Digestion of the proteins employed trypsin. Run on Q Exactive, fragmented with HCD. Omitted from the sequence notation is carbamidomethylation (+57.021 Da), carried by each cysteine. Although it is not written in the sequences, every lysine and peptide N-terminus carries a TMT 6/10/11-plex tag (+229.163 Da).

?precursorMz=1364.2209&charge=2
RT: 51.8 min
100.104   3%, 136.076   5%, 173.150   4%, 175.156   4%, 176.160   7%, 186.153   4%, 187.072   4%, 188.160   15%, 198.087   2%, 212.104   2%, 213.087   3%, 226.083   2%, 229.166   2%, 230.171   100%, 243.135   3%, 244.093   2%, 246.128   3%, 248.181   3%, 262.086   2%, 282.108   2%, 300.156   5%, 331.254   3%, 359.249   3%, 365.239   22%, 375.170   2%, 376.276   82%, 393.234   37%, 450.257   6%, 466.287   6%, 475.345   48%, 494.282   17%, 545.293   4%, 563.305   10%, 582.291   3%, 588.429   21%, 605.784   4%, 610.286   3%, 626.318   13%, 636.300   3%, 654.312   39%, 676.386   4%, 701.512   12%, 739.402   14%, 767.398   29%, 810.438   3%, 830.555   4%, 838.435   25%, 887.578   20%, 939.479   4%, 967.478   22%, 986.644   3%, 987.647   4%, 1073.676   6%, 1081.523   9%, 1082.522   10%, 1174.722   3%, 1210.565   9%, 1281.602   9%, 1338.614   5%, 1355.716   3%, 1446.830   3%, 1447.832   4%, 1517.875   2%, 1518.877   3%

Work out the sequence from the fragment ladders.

Precursor: m/z 1364.2209; charge: 2+; neutral mass: 2726.427 Da.

Take water plus a proton (19.018) as the start and read the y series from the C-terminus:
y1 376.276: +357.258 = K(+229.16)
y2 475.345: +99.069 = V
y3 588.429: +113.084 = L/I
y4 701.512: +113.083 = L/I
y5 830.555: +129.043 = E
y6 887.578: +57.023 = G
y7 986.644: +99.066 = V
y8 1073.676: +87.032 = S
y9 1174.722: +101.046 = T
y ion 1446.830: +272.108 = an unresolved gap
y ion 1517.875: +71.045 = A
Beyond the last y ion, up to the whole peptide (MH+): 1209.56 = an unresolved gap

We read the b series from the N-terminus, starting from a proton (1.007):
b1 393.234: +392.227 = Y with the terminal +229.16
b2 494.282: +101.048 = T
b3 654.312: +160.030 = C(+57.02)
b4 767.398: +113.086 = L/I
b5 838.435: +71.037 = A
b6 967.478: +129.043 = E
b7 1081.523: +114.045 = N
b8 1210.565: +129.042 = E
b9 1281.602: +71.037 = A
b10 1338.614: +57.012 = G

Between the cleavages of b 1338.614 and y 1174.722, by the precursor mass: 215.11 = a gap (could be N + T, or Q + S, in either order)

So far the sequence reads YTCLAENEAG[215.11]TSVGELLVK, with masses in place of the unread parts. I and L are not distinguished.

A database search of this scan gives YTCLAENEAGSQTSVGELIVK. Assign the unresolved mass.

215.11 = SQ (calculated 215.091)
Total: 2726.420 Da calculated, 2726.427 Da from the precursor.

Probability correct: 99%
Peak assignments: [(376.28, "y1 +K"), (475.35, "y2 +V"), (588.43, "y3 +I"), (701.51, "y4 +L"), (830.56, "y5 +E"), (887.58, "y6 +G"), (986.64, "y7 +V"), (1073.68, "y8 +S"), (1174.72, "y9 +T"), (1446.83, "y12 +GSQ"), (1517.88, "y13 +A"), (393.23, "b1 +Y"), (494.28, "b2 +T"), (654.31, "b3 +C"), (767.40, "b4 +L"), (838.44, "b5 +A"), (967.48, "b6 +E"), (1081.52, "b7 +N"), (1210.57, "b8 +E"), (1281.60, "b9 +A"), (1338.61, "b10 +G"), (359.25, "y1-NH3"), (636.30, "b3-H2O"), (365.24, "a1"), (466.29, "a2"), (626.32, "a3"), (739.40, "a4"), (810.44, "a5"), (939.48, "a6"), (1355.72, "precursor-NH3(2+)"), (187.07, "int GE"), (226.08, "int EN-H2O"), (243.14, "int EL"), (244.09, "int EN"), (262.09, "int TC"), (300.16, "int GEL"), (375.17, "int TCL"), (136.08, "imm(Y)"), (230.17, "tag ion"), (987.65, "y7 M+1"), (1082.52, "b7 M+1"), (1447.83, "y12 M+1"), (1518.88, "y13 M+1")]